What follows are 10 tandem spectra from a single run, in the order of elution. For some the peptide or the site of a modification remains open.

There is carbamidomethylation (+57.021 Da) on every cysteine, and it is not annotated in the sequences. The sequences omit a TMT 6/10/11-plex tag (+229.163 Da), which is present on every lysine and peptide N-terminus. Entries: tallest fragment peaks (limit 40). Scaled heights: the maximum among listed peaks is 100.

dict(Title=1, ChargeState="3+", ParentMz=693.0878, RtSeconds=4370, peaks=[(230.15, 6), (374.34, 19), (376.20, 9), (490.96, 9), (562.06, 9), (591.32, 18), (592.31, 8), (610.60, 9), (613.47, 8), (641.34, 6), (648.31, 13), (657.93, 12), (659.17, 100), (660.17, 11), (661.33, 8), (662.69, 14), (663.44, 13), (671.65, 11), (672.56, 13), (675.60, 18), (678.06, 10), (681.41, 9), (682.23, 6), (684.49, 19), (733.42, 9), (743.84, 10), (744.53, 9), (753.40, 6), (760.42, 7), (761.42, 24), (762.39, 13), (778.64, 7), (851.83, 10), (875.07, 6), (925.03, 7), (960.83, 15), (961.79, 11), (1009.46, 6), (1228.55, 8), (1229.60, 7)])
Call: unassigned

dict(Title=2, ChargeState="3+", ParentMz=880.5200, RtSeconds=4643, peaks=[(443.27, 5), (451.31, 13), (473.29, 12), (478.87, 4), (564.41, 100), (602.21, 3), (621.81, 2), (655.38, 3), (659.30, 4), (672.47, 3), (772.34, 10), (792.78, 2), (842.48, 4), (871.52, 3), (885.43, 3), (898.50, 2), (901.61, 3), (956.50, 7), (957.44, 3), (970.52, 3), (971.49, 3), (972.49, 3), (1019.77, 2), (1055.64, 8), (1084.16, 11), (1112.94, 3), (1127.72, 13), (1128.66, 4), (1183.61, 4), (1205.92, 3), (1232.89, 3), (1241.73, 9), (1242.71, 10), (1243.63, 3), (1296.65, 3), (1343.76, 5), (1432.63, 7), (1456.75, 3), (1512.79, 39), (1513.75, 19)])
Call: unidentified

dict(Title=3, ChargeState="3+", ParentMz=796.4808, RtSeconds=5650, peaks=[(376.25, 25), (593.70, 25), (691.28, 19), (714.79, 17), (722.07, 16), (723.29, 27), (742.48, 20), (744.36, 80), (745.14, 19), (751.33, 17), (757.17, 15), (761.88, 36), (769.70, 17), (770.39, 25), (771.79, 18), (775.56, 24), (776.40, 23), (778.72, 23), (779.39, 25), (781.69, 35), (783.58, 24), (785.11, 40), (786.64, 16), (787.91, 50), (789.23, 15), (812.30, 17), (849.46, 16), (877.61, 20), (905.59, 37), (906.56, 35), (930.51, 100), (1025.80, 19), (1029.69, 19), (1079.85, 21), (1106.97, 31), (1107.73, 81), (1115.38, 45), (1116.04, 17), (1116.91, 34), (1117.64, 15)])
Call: no confident match

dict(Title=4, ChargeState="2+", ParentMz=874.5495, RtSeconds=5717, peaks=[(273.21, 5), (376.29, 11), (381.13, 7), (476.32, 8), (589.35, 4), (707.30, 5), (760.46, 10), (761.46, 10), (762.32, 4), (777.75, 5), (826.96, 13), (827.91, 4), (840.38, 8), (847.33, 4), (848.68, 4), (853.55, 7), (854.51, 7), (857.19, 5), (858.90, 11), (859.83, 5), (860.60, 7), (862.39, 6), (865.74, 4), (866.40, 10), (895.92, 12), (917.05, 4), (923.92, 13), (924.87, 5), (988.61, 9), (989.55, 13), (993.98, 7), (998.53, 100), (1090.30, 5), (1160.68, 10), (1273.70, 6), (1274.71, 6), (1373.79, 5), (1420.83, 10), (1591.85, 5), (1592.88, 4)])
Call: VFIGNLN[Deamidated]TALVK
Confidence: 0.70
Other contenders: VFIGN[Deamidated]LNTAIVK (confidence 0.25)
Marked peaks (best match):
  376.29 y1
  866.40 parent-17^2
  1160.68 b9
  760.46 b5 or y5
  988.61 y7 or b7
  476.32 b2
  1273.70 b10
  589.35 b3
  865.74 parent-18^2

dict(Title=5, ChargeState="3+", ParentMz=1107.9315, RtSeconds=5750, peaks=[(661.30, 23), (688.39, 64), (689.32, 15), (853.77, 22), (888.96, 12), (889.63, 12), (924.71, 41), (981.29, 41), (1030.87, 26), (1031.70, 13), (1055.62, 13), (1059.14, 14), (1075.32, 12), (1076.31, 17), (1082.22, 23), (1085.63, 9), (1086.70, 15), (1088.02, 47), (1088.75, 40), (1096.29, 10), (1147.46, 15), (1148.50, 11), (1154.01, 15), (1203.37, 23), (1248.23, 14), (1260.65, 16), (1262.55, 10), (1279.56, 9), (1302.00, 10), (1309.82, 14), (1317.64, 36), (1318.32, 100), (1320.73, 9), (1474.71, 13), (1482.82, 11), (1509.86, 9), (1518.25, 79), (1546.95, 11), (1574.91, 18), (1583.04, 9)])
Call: unknown

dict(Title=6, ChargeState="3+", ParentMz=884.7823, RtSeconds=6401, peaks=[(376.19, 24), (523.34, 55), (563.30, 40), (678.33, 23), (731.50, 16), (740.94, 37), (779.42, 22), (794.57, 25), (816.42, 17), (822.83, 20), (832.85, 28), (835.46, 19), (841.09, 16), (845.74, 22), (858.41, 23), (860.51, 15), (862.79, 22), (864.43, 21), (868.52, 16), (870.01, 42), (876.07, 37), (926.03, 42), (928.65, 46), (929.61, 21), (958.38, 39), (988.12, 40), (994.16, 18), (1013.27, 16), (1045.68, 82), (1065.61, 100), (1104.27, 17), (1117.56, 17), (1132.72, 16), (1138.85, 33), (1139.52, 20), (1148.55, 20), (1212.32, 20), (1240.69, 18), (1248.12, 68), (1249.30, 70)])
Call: FADDTYTESYISTIGVDFK + a sodium ion in place of a proton (+21.982 Da) (site open)
Confidence: 0.90
Marked peaks:
  1065.61 b17^2
  1045.68 y16^2
  523.34 y2
  988.12 y15^2
  563.30 b3
  740.94 y11^2
  376.19 y1
  678.33 b4
  779.42 b5
  862.79 b13^2
  1139.52 b18^2
  816.42 y5
  1117.56 y8

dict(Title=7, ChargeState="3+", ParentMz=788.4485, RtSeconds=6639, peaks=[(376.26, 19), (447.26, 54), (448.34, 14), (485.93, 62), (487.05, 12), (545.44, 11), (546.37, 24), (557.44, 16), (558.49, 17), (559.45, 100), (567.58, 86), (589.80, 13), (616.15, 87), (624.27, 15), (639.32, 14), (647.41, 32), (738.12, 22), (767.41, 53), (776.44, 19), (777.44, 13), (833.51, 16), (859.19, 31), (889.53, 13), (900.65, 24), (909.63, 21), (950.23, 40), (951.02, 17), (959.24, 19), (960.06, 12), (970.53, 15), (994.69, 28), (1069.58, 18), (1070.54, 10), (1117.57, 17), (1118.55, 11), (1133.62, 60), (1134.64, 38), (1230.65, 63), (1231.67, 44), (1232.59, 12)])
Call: VLDFEHFLPM[Oxidation]LQ[Deamidated]TVAK
Confidence: 0.85
Other contenders: VLDFEHFLP[Oxidation]MLQ[Deamidated]TVAK (confidence 0.10)
The site of the modification is ambiguous.
Marked peaks (best match):
  559.45 b7^2
  616.15 b8^2
  567.58 y8^2
  1230.65 b8
  485.93 b6^2
  1133.62 y8
  447.26 y2
  1231.67 b8+i
  950.23 b14-18^2
  1134.64 y8+i
  647.41 y4
  859.19 b12^2
  994.69 b15^2
  900.65 b13-18^2
  546.37 y3
  738.12 b10^2
  909.63 b13^2
  776.44 y5
  959.24 b14^2
  376.26 y1
  558.49 y8-18^2
  1117.57 b7
  557.44 b3
  833.51 b5
  970.53 b6
  624.27 y9^2
  448.34 y2+i
  889.53 y6
  1118.55 b7+i

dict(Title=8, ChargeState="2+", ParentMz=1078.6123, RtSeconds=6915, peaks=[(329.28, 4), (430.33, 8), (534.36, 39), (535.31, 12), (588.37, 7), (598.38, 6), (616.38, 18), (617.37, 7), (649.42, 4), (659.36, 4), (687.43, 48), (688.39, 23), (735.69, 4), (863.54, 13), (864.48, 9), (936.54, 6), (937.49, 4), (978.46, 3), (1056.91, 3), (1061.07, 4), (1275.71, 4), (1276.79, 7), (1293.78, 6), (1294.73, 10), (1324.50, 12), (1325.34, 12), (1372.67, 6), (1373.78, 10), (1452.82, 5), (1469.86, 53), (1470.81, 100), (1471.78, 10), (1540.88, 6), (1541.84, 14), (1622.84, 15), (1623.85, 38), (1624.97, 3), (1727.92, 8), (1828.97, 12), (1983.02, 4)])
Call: VTWAPPPSIDLTN[Deamidated]FLVR
Confidence: 0.99
Marked peaks:
  1469.86 y13
  687.43 b4
  534.36 y4
  688.39 b4+i
  616.38 b3
  1622.84 b13
  863.54 y7 or b6-18
  535.31 y4+i
  430.33 b2
  1276.79 b10-17
  588.37 a3
  617.37 b3+i
  1293.78 b10
  1372.67 y12
  1540.88 y14
  598.38 b3-18
  1452.82 y13-17
  735.69 y13^2
  659.36 a4
  649.42 y5
  329.28 b1

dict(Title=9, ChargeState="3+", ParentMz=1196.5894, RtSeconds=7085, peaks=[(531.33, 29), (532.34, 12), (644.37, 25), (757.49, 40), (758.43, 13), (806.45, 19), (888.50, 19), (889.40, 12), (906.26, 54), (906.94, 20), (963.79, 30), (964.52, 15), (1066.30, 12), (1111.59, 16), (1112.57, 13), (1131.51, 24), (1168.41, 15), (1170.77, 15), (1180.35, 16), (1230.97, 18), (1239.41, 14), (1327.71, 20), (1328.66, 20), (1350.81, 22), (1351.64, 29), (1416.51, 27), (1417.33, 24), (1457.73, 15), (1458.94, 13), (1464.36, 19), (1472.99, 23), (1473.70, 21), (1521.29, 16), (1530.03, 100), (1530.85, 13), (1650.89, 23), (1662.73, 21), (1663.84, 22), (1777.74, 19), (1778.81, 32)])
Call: QTFSISSMSEN[Deamidated]GYDPQQNLNDLMLLQLDR
Confidence: 0.65
Marked peaks:
  906.26 y15^2
  757.49 y6
  963.79 y16^2
  531.33 y4
  1416.51 b23^2
  644.37 y5
  1131.51 y19^2
  1472.99 b24^2
  1350.81 b22^2
  1663.84 b13+i
  1662.73 b13
  1327.71 b10
  1328.66 b10+i
  888.50 y7
  806.45 b5
  1777.74 b14
  1111.59 b8
  1170.77 b19-18^2
  1457.73 y12
  1239.41 y21^2
  1112.57 b8+i
  758.43 y6+i
  532.34 y4+i
  1066.30 b17^2

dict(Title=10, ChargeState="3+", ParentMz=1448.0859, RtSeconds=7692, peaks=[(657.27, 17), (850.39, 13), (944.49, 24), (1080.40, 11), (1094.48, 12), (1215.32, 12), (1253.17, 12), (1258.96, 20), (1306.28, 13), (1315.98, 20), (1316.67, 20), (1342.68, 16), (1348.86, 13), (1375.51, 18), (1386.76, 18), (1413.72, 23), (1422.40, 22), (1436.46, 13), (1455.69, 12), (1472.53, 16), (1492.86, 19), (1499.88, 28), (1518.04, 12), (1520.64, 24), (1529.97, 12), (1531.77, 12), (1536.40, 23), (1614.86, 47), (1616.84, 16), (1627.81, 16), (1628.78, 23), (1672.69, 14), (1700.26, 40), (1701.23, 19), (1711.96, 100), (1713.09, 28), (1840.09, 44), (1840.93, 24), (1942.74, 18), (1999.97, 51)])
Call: N[Deamidated]GSITQIPILTMPN[Deamidated]DDITHPIPDLTGYITEGQIYVDR
Confidence: 0.85
Marked peaks:
  1711.96 b14
  1999.97 y36^2
  1700.26 y30^2
  1713.09 b14+i
  1499.88 b12
  944.49 b7
  1413.72 y12
  1422.40 y25^2
  1258.96 y22^2
  1627.81 y14
  850.39 y7
  1094.48 y19^2

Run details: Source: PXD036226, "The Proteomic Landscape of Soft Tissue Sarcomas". Sample species: Homo sapiens. The protein sample was treated with trypsin for digestion. Mass spectrometer: Orbitrap Fusion Lumos. Fragmentation method: CID. Fragment masses are of low resolution, good to about 0.5 m/z.